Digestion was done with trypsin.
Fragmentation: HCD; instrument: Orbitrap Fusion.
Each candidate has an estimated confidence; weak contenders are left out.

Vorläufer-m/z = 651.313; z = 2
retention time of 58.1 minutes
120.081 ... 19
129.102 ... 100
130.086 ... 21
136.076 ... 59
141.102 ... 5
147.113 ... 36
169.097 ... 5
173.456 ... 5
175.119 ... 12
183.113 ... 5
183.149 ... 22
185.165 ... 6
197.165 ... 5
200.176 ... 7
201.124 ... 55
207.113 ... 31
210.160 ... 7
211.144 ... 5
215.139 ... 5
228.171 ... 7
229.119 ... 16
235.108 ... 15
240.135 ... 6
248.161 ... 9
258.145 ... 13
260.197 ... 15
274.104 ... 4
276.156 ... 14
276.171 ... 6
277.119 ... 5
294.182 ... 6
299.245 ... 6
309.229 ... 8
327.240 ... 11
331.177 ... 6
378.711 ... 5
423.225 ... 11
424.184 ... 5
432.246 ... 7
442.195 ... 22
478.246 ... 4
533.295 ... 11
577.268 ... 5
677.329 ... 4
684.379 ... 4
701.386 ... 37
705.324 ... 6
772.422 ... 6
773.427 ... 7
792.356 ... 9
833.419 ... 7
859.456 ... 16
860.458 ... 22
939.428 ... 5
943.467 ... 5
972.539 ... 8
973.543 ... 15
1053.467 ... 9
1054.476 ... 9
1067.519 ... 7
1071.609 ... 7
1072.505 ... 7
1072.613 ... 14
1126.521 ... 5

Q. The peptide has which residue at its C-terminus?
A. Lysine (K)

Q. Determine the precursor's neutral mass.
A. 1300.611 Da = 2 × (m/z − 1.00728).

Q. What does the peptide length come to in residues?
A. A total of 10 residues.

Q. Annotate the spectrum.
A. 147.113 is y1 | 276.156 is y2 | 577.268 is y4 | 705.324 is y5 | 833.419 is y6 | 1067.519 is y8 | 235.108 is b2 | 129.102 is y1-H2O | 130.086 is y1-NH3 | 258.145 is y2-H2O | 207.113 is a2 | 120.081 is immonium F | 136.076 is immonium Y

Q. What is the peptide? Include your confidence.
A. YASFKQDWEK
Confidence: 0.99

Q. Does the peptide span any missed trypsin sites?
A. 1, C-terminal to K5.

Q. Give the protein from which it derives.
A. dTMP kinase (tmk, D5RBS9), residues 78 to 87.

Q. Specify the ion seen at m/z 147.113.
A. m/z 147.113 = y1; the last residue (K), charge 1+.

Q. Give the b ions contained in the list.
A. b2.